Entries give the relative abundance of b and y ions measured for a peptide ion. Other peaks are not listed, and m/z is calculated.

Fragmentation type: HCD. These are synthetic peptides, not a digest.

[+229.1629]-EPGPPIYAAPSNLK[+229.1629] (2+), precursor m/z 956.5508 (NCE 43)
359.213 999 b1+
376.276 549 y1+
456.266 160 b2+
489.360 200 y2+
513.287 350 b3+
603.403 130 y3+
610.340 120 b4+
690.435 110 y4+
700.411 80 y11++
707.393 30 b5+
787.488 859 y5+
820.477 110 b6+
858.525 280 y6+
929.562 170 y7+
983.540 80 b7+
1054.577 60 b8+
1092.625 110 y8+
1125.614 20 b9+
1205.709 20 y9+
1302.762 40 y10+
1399.815 20 y11+
1553.889 10 y13+

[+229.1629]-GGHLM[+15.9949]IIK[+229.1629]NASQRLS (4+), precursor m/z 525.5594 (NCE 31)
110.071 115 imm(H)
241.140 346 b3++
297.682 384 b4++
344.213 77 b2+
371.199 653 b5++
427.741 192 b6++
442.277 154 b8+++
480.292 115 b9+++
481.272 999 b3+
503.294 38 y4+
503.971 192 b10+++
532.981 38 b11+++
540.322 154 y12+++
566.835 615 y8++
590.326 192 y5+
594.356 77 b4+
623.377 615 y9++
627.701 77 b13+++
661.363 77 y6+
679.919 845 y10++
753.437 346 y11++
775.406 154 y7+
809.979 38 y12++

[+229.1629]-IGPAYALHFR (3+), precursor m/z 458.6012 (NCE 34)
175.119 160 y1+
230.127 300 y3++
286.669 120 y4++
322.187 400 y2+
343.254 120 b1+
400.276 739 b2+
403.719 60 y6++
459.246 589 y3+
497.328 30 b3+
568.366 999 b4+
572.330 480 y4+
643.367 490 y5+
731.429 320 b5+
802.466 200 b6+
806.431 150 y6+
877.468 60 y7+
915.550 40 b7+

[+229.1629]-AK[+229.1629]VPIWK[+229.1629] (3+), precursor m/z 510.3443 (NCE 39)
301.207 120 b1+
329.736 719 b2++
376.276 470 y1+
379.270 999 b3++
386.750 40 y4++
427.797 80 b4++
484.339 380 b5++
562.355 589 y2+
577.379 60 b6++
614.913 70 y6++
658.465 110 b2+
675.439 100 y3+
757.534 90 b3+
772.492 579 y4+
871.560 60 y5+
967.670 40 b5+

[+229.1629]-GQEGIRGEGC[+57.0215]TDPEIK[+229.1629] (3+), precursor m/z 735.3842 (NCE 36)
287.192 10 b1+
358.231 40 y4++
376.276 130 y1+
415.250 20 b2+
435.753 40 b6++
489.360 110 y2+
528.785 40 b8++
544.293 50 b3+
601.314 30 b4+
618.402 30 y3+
637.311 20 b10++
687.835 10 b11++
715.455 649 y4+
745.349 999 b12++
830.482 30 y5+
830.930 40 y13++
858.396 80 b14++
870.500 10 b6+
895.451 10 y14++
914.938 30 b15++
931.530 10 y6+
1056.564 10 b8+
1148.582 20 y8+
1489.690 90 b12+

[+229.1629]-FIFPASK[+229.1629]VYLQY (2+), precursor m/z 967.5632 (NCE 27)
310.140 40 y2+
377.239 330 b1+
490.323 509 b2+
625.389 110 b7++
637.391 679 b3+
649.371 30 y9++
674.923 270 b8++
722.906 30 y10++
734.444 30 b4+
756.455 509 b9++
805.481 80 b5+
812.997 749 b10++
877.026 999 b11++
892.513 30 b6+
1042.613 60 y6+
1129.646 70 y7+
1200.683 40 y8+
1249.771 40 b7+
1297.735 649 y9+
1348.839 40 b8+
1444.804 310 y10+
1511.903 30 b9+
1557.888 140 y11+

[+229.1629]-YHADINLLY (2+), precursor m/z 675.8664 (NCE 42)
182.081 20 y1+
295.165 10 y2+
358.682 999 b4++
393.234 100 b1+
415.224 70 b5++
472.245 130 b6++
528.787 20 b7++
530.292 180 b2+
601.330 80 b3+
716.357 390 b4+
829.441 50 b5+
943.484 90 b6+

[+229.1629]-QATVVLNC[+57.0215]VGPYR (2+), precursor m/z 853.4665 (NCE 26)
175.119 230 y1+
358.229 999 b1+
429.266 579 b2+
435.235 90 y3+
492.257 310 y4+
530.314 470 b3+
591.325 100 y5+
629.382 579 b4+
728.450 519 b5+
751.356 130 y6+
841.534 370 b6+
865.398 300 y7+
955.577 180 b7+
978.483 490 y8+
1077.551 589 y9+
1115.608 210 b8+
1176.619 320 y10+
1214.677 300 b9+
1271.698 200 b10+
1277.667 569 y11+
1348.704 859 y12+
1531.814 80 b12+

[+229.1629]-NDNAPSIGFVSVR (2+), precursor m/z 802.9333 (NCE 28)
175.119 400 y1+
274.187 60 y2+
344.213 240 b1+
361.219 90 y3+
459.240 999 b2+
573.283 370 b3+
607.356 30 y5+
644.320 629 b4+
664.378 160 y6+
777.462 60 y7+
828.405 130 b6+
864.494 50 y8+
941.489 180 b7+
961.547 579 y9+
998.510 170 b8+
1032.584 180 y10+
1145.579 130 b9+
1146.627 679 y11+
1244.647 150 b10+
1261.654 140 y12+
1331.679 80 b11+
1430.748 100 b12+

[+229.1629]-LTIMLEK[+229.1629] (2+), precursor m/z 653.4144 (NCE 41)
343.254 809 b1+
376.276 789 y1+
444.302 999 b2+
505.318 500 y2+
557.386 739 b3+
618.402 460 y3+
688.427 739 b4+
749.443 509 y4+
801.511 270 b5+
862.527 180 y5+
930.553 180 b6+
963.575 310 y6+